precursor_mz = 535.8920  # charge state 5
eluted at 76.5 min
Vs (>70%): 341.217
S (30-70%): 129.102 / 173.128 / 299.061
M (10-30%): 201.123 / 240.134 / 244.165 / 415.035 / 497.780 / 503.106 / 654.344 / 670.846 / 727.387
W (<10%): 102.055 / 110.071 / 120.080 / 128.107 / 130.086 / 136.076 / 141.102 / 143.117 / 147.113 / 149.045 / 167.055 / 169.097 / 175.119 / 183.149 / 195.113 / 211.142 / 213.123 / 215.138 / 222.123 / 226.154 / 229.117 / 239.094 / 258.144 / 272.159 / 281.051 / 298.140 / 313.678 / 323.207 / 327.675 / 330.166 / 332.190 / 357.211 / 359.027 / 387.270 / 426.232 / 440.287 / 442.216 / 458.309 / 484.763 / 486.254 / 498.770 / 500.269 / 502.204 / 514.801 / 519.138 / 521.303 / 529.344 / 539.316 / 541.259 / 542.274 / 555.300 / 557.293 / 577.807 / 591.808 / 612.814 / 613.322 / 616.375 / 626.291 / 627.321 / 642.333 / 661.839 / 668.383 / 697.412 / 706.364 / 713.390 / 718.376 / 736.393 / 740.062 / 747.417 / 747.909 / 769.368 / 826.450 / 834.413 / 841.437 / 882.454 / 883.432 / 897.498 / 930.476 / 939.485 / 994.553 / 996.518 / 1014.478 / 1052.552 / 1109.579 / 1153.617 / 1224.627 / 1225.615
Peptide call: SIEKPIYN(deam)HVTGLLDPAEKIDPPK [90%]
PTMs: deamidation on N8; Precursor mass error: +0.7 ppm; Share of listed intensity explained: 67%; Species: Marchantia polymorpha; Order taken from the database: S1-I2, P5-H9, A17-D21
Fragment assignments: y3 341.217, a2 173.128, y1-H2O 129.102, internal-PAEKID 654.344, internal-EK-H2O 240.134, y9 2+ 497.780, y2 244.165, b2 201.123, b12 2+ 670.846, b13 2+ 727.387, b9 2+ 542.274, internal-PI-CO 183.149, y9 3+ 332.190, b12-H2O 2+ 661.839, y1 147.113, internal-LD 229.117, internal-EK 258.144, immonium Y 136.076, y9 994.553, internal-PA 169.097, b15 2+ 841.437, y20 3+ 740.062, internal-PI 211.142, y3-H2O 323.207, internal-PAE 298.140, internal-PAEK 426.232, y14 2+ 747.417, b3 330.166, y10 1109.579, y10 2+ 555.300, internal-EKID 486.254, b13-H2O 2+ 718.376, immonium H 110.071, b10 2+ 591.808, y2-H2O 226.154, b11 2+ 642.333, internal-KID 357.211, internal-PA-CO 141.102, y8 897.498, internal-PIYN(deam)H 626.291, y12 2+ 668.383, immonium E 102.055, internal-PP 195.113, y1-NH3 130.086, internal-TGL 272.159, internal-PAEKI 539.316, y19-NH3 2+ 1052.552

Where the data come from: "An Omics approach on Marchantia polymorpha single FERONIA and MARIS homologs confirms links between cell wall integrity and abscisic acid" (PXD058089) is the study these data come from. Organism: Marchantia polymorpha. Sample conditions: run type: fraction series; material: thallus with rhizoids; pooled conditions: Tak-1, Tak-2, Mpfer-1, Mpmri-1; extract: strong cation exchange fractionation; fraction: SCX fraction 8. Enzyme used for proteolysis: trypsin. Fragmentation was carried out by HCD, with Q Exactive Plus as the instrument.